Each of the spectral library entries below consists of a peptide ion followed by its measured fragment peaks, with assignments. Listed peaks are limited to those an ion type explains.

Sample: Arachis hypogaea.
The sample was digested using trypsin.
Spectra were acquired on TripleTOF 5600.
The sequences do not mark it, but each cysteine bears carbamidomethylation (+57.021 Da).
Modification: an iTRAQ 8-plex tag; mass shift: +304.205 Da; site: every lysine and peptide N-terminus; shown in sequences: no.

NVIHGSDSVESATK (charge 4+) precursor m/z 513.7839
397.146 : 16 int. HGSD
413.243 : 33 b5 2+
419.250 : 76 b1
451.318 : 100 y1
490.330 : 37 a2
518.315 : 51 b2
552.361 : 60 y2
603.413 : 21 a3
605.402 : 16 y3-H2O
614.373 : 16 b3-NH3
631.403 : 71 b3
692.409 : 16 y4-H2O
706.349 : 15 b11-H2O 2+
710.439 : 22 y4
715.370 : 16 b11 2+
768.454 : 27 b4
912.518 : 15 b6
1009.529 : 15 b7-H2O
1027.544 : 62 b7
1096.585 : 76 b8-H2O
1114.579 : 65 b8
1195.628 : 38 b9-H2O
1213.634 : 21 b9
1342.679 : 31 b10
How sure: 99%

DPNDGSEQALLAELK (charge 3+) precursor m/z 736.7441
420.239 : 74 b1
451.326 : 38 y1
564.410 : 32 y2
631.344 : 6 b3
693.442 : 18 y3
746.370 : 10 b4
764.483 : 54 y4
803.389 : 9 b5
872.411 : 7 b6-H2O
877.563 : 21 y5
890.416 : 21 b6
990.664 : 7 y6
991.475 : 6 a7
1019.464 : 8 b7
1129.502 : 9 b8-H2O
1147.526 : 19 b8
1218.559 : 100 b9
1331.653 : 15 b10
How sure: 99%